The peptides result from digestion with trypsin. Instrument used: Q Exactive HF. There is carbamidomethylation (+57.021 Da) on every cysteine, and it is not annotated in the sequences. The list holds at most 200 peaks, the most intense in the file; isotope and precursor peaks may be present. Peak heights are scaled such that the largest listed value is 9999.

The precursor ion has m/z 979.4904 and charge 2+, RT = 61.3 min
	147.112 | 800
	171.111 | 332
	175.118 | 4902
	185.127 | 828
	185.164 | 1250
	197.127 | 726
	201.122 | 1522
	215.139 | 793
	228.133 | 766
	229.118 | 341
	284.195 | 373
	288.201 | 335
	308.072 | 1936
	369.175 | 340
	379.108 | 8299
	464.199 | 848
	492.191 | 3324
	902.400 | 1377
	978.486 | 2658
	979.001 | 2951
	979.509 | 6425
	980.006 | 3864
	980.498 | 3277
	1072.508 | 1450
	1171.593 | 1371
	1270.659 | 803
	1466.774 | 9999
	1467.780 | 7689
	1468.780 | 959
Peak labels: y1 +R = 175.12, y9 = 902.40, y11 +AV = 1072.51, y12 +V = 1171.59, y13 +V = 1270.66, y15 +PV = 1466.77, b2 +CM[Oxidation] = 308.07, b3 +A = 379.11, b4 +L = 492.19, a4 = 464.20, internal VA = 171.11, internal AL = 185.13, internal PV = 197.13, internal DL-CO = 201.12, internal AVG = 228.13, internal DL = 229.12, y15 isotope = 1467.78, y15 2nd isotope = 1468.78
Potential peptides:
- CM[Oxidation]ALPVVVAVGGCGPDLAR (confidence 90%)
Mods: oxidation on M2
Formula: C82H140N24O25S3
Residues the ladder does not order: C1-M2, P5-V6, A9-V10, G11-A18